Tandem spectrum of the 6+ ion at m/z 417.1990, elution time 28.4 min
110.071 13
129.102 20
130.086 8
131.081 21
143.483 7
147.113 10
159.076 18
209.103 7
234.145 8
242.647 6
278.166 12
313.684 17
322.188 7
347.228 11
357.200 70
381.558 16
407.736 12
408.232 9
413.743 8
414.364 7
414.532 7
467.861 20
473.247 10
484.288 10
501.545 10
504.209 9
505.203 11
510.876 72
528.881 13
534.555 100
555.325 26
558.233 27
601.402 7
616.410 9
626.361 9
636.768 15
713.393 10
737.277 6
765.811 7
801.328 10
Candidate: KM(+15.99)EESRDDQHEEAALSAAHLSK (prob. 99%)
Cleavages seen: 13 of 21 | Protein: Mitotic chromosome and X-chromosome-associated protein mix-1 (mix-1, Q09591) | Observed mass: 2497.150 Da
Assigned peaks: b13³⁺ 534.555, b12³⁺ 510.876, y7²⁺ 357.200, b14³⁺ 558.233, y5 555.325, int. SA-CO 131.081, b11³⁺ 467.861, y1-H2O 129.102, int. SA 159.076, y6²⁺ 313.684, b10²⁺ 636.768, imm. H 110.071, y5²⁺ 278.166, y3 347.228, y1 147.113, y4 484.288, y7 713.393, b13²⁺ 801.328, y6 626.361, b8²⁺ 504.209, y2 234.145, y1-NH3 130.086, y8²⁺ 413.743, parent-NH3⁶⁺ isotope 414.532, b12²⁺ 765.811, int. AHL 322.188, int. AH 209.103, parent-NH3⁶⁺ 414.364, y4²⁺ 242.647

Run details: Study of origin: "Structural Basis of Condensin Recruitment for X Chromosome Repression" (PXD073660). Biological source: Caenorhabditis elegans. Sample details: treatment: BS3 cross-linking; dose: 0.5 mM BS3; extract: in-gel trypsin digest of cross-linked bands. Digest: trypsin. The instrument used was Orbitrap Ascend.